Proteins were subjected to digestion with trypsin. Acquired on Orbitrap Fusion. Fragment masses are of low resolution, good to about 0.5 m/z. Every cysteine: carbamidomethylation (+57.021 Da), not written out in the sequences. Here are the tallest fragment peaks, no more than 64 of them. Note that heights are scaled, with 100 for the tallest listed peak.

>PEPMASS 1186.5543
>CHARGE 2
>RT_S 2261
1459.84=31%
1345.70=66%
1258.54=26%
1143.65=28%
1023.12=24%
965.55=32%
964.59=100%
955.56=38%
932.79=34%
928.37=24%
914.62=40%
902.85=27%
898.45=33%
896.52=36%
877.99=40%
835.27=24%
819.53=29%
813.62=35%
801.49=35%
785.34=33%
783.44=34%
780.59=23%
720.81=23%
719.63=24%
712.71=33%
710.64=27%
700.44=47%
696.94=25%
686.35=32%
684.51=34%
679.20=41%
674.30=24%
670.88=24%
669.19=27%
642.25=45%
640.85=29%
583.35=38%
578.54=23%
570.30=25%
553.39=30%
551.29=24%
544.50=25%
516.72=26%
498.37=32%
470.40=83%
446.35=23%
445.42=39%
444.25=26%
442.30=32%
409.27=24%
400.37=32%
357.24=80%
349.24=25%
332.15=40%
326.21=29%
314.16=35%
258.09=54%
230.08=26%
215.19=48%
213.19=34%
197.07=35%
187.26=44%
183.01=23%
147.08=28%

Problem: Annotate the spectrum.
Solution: [(187.26, "a(2)"), (215.19, "b(2)"), (326.21, "b(3)-H2O"), (349.24, "y(3)"), (445.42, "b(4)"), (578.54, "y(5)"), (684.51, "b(6)-H2O"), (783.44, "b(7)-H2O"), (801.49, "b(7)"), (896.52, "b(8)-H2O"), (914.62, "b(8)"), (955.56, "y(8)"), (964.59, "y(17)^2"), (1143.65, "y(10)"), (1258.54, "y(11)"), (1345.70, "y(12)")]

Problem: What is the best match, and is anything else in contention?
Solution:
1. LTETPCVLLSDSTEM(+15.99)TTQMAK 0.99

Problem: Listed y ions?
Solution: y3, y5, y8, y10, y11, y12 and y17.

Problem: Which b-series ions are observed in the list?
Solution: b2, b4, b7 and b8.